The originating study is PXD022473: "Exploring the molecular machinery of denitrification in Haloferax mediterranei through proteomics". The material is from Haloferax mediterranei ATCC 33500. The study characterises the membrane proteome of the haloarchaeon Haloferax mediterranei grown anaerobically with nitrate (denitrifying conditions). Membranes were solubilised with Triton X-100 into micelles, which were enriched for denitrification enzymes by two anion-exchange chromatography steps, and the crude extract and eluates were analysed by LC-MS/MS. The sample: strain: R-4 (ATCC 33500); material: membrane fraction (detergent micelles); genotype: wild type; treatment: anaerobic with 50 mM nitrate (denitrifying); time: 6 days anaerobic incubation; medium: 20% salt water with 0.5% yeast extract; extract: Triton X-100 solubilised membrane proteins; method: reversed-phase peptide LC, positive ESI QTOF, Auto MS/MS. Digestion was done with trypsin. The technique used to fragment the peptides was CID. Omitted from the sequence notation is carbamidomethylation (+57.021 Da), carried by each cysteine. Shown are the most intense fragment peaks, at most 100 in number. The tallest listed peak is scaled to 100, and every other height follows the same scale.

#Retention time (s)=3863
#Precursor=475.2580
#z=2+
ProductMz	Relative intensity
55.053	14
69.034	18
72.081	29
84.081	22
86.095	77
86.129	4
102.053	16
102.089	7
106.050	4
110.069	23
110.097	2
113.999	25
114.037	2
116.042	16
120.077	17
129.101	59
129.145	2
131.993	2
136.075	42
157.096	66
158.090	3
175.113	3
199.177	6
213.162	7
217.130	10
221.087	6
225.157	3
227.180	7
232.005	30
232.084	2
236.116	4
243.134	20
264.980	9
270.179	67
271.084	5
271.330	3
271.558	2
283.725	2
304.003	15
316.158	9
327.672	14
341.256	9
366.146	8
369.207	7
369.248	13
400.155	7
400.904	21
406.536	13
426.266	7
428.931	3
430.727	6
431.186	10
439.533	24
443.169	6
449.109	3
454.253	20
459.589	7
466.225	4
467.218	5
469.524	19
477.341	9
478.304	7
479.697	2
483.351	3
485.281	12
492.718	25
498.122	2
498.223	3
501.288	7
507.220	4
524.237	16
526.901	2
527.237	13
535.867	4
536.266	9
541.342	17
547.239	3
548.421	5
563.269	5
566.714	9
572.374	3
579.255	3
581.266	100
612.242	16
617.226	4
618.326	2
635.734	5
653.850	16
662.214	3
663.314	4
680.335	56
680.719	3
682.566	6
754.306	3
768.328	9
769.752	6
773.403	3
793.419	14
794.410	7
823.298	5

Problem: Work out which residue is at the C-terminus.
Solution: It is arginine (R).

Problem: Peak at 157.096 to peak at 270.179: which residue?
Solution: Peak-to-peak difference 113.083; matches leucine or isoleucine (L/I), residue mass 113.084.

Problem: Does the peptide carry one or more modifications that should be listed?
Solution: Yes. Modification entry: carbamylation on the N-terminus.

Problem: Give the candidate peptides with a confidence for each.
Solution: (+43.01)-ILVGGYER
Probability correct: 90%

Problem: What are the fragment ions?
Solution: 72.081 = immonium V, 86.095 = immonium L/I, 102.053 = immonium E, 129.101 = a(1), 136.075 = immonium Y, 157.096 = b(1), 158.090 = y(1)-17, 270.179 = b(2), 341.256 = a(3), 369.248 = b(3), 426.266 = b(4), 467.218 = y(3), 507.220 = y(4)-17, 524.237 = y(4), 581.266 = y(5), 663.314 = y(6)-17, 680.335 = y(6), 793.419 = y(7)

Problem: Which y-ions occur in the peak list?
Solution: y3, y4, y5, y6 and y7.

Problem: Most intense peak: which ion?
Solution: The identity of the m/z 581.266 peak is y(5): the last 5 residues (GGYER), charge 1+.

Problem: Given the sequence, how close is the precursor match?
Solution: The calculated m/z is 475.2587, so the error is -1.5 ppm.